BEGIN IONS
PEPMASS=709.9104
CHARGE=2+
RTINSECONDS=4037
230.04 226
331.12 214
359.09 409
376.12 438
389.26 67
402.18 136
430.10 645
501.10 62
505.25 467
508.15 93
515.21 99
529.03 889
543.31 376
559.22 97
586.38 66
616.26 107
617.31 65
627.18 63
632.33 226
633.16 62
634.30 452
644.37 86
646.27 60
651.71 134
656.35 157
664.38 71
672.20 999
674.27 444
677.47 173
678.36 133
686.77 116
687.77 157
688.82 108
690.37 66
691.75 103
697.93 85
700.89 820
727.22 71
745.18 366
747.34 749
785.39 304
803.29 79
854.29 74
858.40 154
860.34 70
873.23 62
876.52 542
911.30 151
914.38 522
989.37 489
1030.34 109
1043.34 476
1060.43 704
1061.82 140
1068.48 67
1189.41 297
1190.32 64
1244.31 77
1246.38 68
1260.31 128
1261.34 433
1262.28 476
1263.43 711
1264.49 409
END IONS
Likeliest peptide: (tmt)-EALELEEK(tmt)
How sure: firm, 99%
Other possibilities: none found
PTMs: a TMT 6/10/11-plex tag on the N-terminus and a TMT 6/10/11-plex tag on K8
Formula: C57[13C]8H109N11[15N]2O21
Error: -0.5 ppm
Cleavages seen: 7 of 7
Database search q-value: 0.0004
Source protein: Small integral membrane protein 24 (Smim24, Q0VG18)
Position in protein: 100-107
Protein's organism: Mus musculus
Neutral mass: 1417.806 Da
Specificity: one end was not made by the enzyme
Order not fixed by the main ion series: none
What each peak is:
331.12 → a1
359.09 → b1
376.12 → y1
402.18 → a2
430.10 → b2
505.25 → y2
515.21 → a3
543.31 → b3
616.26 → y3-H2O
634.30 → y3
672.20 → b4
700.89 → parent-H2O++
747.34 → y4
785.39 → b5
858.40 → y5-H2O
876.52 → y5
914.38 → b6
989.37 → y6
1043.34 → b7
1060.43 → y7

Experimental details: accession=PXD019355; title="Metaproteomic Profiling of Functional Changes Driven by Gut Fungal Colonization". Species sampled: Mus musculus. Sample conditions: material: jejunal tissue. Peptides were produced with trypsin as the protease. Instrument used: Orbitrap Fusion Lumos. Fragmentation used: CID. The fragment scans are low resolution (about ±0.5 m/z).